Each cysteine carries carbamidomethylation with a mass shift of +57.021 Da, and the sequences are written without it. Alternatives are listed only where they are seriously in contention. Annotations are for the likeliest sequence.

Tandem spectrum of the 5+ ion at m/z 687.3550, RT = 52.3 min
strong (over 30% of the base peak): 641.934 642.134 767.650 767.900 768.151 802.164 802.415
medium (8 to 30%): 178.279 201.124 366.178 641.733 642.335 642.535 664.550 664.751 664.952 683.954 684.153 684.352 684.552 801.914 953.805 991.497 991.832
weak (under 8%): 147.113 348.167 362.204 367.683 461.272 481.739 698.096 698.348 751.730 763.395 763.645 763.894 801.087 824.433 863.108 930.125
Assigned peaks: y1 = 147.11, y3 = 362.20, y4 = 461.27, y18 3+ = 751.73, y20 3+ = 824.43, y26 5+ = 641.73, b3 = 366.18, b6 2+ = 367.68, b8 2+ = 481.74, b22 3+ = 930.13, b23 3+ = 953.81, b24 3+ = 991.50, b3-H2O = 348.17, a2 = 201.12, precursor-NH3 5+ = 683.95, y26 5+ isotope = 641.93, y26 5+ 2nd isotope = 642.13, y26 5+ 3rd isotope = 642.34, precursor-NH3 5+ isotope = 684.15, precursor-NH3 5+ 2nd isotope = 684.35, precursor-NH3 5+ 3rd isotope = 684.55, b24 3+ isotope = 991.83
Suggested sequence: DLHPRDIDAFWLQRQLSRFYDDAIVSQK (confidence 90%)
Formula: C155H234N44O45 | Precursor error: +0.3 ppm | Intensity explained: 42% | Cleavages seen: 10 of 27 | Observed mass: 3431.739 Da | Order not fixed by the main ion series: D1-L2, P4-D6, I7-D8, A9-F10, W11-D22, S26-Q27

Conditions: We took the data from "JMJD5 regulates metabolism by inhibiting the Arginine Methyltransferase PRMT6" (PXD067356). The study's record names Homo sapiens and Mus musculus. The digesting enzyme was trypsin. The mass spectrometer used was Orbitrap Fusion Lumos, with HCD as the fragmentation method.